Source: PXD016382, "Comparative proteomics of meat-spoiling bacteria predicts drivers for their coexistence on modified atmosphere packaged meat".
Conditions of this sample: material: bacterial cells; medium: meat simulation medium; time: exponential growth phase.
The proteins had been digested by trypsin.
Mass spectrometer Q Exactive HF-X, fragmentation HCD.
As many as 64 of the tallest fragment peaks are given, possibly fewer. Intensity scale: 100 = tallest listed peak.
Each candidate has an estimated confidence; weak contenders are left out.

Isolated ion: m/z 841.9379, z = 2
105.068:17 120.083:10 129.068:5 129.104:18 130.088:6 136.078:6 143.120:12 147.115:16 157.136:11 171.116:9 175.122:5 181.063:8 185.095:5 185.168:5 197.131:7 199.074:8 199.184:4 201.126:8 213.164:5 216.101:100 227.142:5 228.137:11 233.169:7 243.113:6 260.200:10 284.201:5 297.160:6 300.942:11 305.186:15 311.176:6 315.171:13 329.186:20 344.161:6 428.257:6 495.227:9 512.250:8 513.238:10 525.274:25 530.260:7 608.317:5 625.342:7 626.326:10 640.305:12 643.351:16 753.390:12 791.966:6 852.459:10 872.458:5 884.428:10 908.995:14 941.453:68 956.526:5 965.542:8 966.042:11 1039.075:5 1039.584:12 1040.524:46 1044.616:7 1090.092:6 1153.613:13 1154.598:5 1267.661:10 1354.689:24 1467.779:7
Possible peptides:
1. SQISNLVGMLDGYSAK (0.99)
Modifications: none; Matched intensity: 68%; Cleavages seen: 12 of 15; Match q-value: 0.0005; Neutral mass: 1681.861 Da; Residues whose order the peaks leave open: S1-Q2, G12-Y13, S14-A15
Annotation:
105.068 17 none
120.083 10 none
129.068 5 none
129.104 18 y1-H2O
130.088 6 y1-NH3
136.078 6 imm. Y
143.120 12 none
147.115 16 y1
157.136 11 none
171.116 9 none
175.122 5 none
181.063 8 none
185.095 5 none
185.168 5 internal-LV-CO
197.131 7 none
199.074 8 b2-NH3
199.184 4 none
201.126 8 y2-NH3
213.164 5 internal-LV
216.101 100 b2
227.142 5 none
228.137 11 internal-NL
233.169 7 none
243.113 6 none
260.200 10 none
284.201 5 none
297.160 6 internal-ISN-H2O
300.942 11 none
305.186 15 y3
311.176 6 b3-H2O
315.171 13 internal-ISN
329.186 20 b3
344.161 6 none
428.257 6 internal-ISNL
495.227 9 none
512.250 8 b5-H2O
513.238 10 b5-NH3
525.274 25 y5
530.260 7 b5
608.317 5 none
625.342 7 b6-H2O
626.326 10 b6-NH3
640.305 12 y6
643.351 16 b6
753.390 12 y7
791.966 6 none
852.459 10 none
872.458 5 none
884.428 10 y8
908.995 14 none
941.453 68 y9
956.526 5 none
965.542 8 none
966.042 11 none
1039.075 5 none
1039.584 12 none
1040.524 46 y10
1044.616 7 none
1090.092 6 none
1153.613 13 y11
1154.598 5 none
1267.661 10 y12
1354.689 24 y13
1467.779 7 y14